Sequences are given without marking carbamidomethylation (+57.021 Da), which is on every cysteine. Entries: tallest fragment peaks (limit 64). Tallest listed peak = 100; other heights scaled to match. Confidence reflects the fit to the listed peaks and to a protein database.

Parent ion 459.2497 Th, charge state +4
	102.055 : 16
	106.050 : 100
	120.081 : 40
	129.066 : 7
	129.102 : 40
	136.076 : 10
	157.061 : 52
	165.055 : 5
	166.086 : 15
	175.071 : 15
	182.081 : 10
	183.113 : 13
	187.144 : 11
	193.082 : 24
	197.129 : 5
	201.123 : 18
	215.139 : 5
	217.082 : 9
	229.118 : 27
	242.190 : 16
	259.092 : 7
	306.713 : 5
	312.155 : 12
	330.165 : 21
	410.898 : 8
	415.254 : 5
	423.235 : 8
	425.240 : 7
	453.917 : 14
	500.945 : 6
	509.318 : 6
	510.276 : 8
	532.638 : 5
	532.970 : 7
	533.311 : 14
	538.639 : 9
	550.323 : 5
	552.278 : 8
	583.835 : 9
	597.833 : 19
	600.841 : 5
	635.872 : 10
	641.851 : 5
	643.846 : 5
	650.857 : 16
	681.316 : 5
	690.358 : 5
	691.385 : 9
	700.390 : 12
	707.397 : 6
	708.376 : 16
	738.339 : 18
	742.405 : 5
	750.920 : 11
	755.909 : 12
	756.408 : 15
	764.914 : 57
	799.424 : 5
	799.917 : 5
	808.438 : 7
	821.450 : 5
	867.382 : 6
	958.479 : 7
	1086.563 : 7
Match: LDTLKKLNKTDEEISS
How sure: 0.90
Modifications: none
Formula: C78H136N20O30
Calculated monoisotopic mass: 1832.9731 Da
Precursor error: -1.9 ppm
Share of listed intensity explained: 46%
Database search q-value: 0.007
From protein: Syntaxin-binding protein 1 (STXBP1, P61764)
Position in protein: 579-594
Taxon: Homo sapiens
Order taken from the database: L1-D2, L4-D11
Assigned peaks:
mz,ion
102.055,E immonium
106.050,y1
175.071,y2-18
187.144,int TL-28
193.082,y2
197.129,int TL-18
201.123,a2
215.139,int TL
217.082,int DT
229.118,b2
259.092,int EE
312.155,b3-18
330.165,b3
425.240,b4-18
510.276,b13^3
635.872,b11^2
691.385,b12-18^2
700.390,b12^2
755.909,b13-18^2
756.408,b13-17^2
764.914,b13^2
821.450,b14^2
Probably co-isolated: RKLLEGEETRF [z=3] - y1 166.086, y3 423.235, y4 552.278, y5 681.316, y6 738.339, y7 867.382

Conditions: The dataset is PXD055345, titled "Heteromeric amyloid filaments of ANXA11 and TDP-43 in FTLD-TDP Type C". The biological source of the sample is Homo sapiens. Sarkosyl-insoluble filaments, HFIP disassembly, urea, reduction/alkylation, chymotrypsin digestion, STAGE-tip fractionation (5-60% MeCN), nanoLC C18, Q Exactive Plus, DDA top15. Conditions of this sample: material: prefrontal cortex, sarkosyl-insoluble filament extract; clinical group: FTLD-TDP type C; extract: sarkosyl-insoluble, chymotrypsin digest; fraction: 2. The proteins underwent chymotrypsin digestion. Acquisition: HCD on Q Exactive Plus.